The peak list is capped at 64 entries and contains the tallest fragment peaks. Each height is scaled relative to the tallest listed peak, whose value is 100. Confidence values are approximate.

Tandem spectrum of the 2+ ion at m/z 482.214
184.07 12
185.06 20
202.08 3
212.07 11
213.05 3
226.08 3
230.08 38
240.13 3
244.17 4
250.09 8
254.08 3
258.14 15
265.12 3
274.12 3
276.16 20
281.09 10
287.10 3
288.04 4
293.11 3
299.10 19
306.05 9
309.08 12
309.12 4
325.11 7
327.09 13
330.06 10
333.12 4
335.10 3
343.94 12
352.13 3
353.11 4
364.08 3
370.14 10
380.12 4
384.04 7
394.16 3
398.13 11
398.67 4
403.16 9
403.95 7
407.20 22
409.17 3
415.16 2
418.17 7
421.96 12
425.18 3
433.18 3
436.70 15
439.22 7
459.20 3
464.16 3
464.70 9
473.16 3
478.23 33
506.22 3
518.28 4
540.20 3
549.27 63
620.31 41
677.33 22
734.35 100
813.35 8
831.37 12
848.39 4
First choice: NN(+0.98)GGAAAMEK (favoured); or N(+0.98)NGGAAAMEK (outside chance)
The site of the modification is ambiguous.
Protein: Phosphoserine aminotransferase (PSAT1, Q9Y617); Residues: 260-269; Taxon: Homo sapiens
Ion assignments (top candidate):
- 276.16: y2 +EK
- 407.20: y3 +M
- 478.23: y4 +A
- 549.27: y5 +A
- 620.31: y6 +A
- 677.33: y7 +G
- 734.35: y8 +G
- 230.08: b2 +NN(+0.98)
- 287.10: b3 +G
- 415.16: b5 +GA
- 258.14: y2-H2O
- 831.37: y9-H2O
- 212.07: b2-H2O
- 213.05: b2-NH3
- 327.09: b4-NH3
- 398.13: b5-NH3
- 540.20: b7-NH3
- 202.08: a2
- 274.12: int AAM
- 403.16: int AAME

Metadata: The sample was obtained from Homo sapiens. Conditions of this sample: run type: fraction series; material: cell lysate tryptic digest; method: 2D SCX-RP UHPLC-MS/MS, short gradients; fraction: SCX flow-through. Enzyme: trypsin. For these spectra the fragmentation method was HCD.